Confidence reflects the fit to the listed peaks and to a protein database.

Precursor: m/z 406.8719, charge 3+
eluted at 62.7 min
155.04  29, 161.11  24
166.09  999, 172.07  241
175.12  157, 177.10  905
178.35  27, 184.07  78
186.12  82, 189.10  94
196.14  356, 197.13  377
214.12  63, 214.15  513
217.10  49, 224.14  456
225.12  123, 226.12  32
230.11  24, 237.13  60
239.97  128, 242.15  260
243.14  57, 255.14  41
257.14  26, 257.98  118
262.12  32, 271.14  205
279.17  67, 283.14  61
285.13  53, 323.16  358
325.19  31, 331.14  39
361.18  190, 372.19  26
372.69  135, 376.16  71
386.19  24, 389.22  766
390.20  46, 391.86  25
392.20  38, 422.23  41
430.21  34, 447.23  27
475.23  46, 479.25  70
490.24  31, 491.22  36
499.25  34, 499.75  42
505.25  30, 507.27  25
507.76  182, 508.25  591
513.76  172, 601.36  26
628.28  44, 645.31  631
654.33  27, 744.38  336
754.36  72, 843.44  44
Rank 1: (+57.02)-FGNVVHFGER - medium
Measured neutral mass: 1217.594 Da
Matched peaks: y1 175.12; a1 177.10; b2 262.12; internal GNV 271.14; y5^2 323.16; y3 361.18; y6^2 372.69; b3 376.16; y7^2 422.23; a4 447.23; b4 475.23; y8^2 479.25; y4-18 490.24; y4-17 491.22; y9-17^2 499.25; y9-17^2+i 499.75; y9^2 507.76; y4 508.25; y5-17 628.28; y5 645.31; y6 744.38; y7 843.44

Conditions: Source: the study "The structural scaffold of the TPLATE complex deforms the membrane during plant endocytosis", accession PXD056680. Sampled organism(s): Arabidopsis thaliana. Enzymatic digestion was performed using trypsin.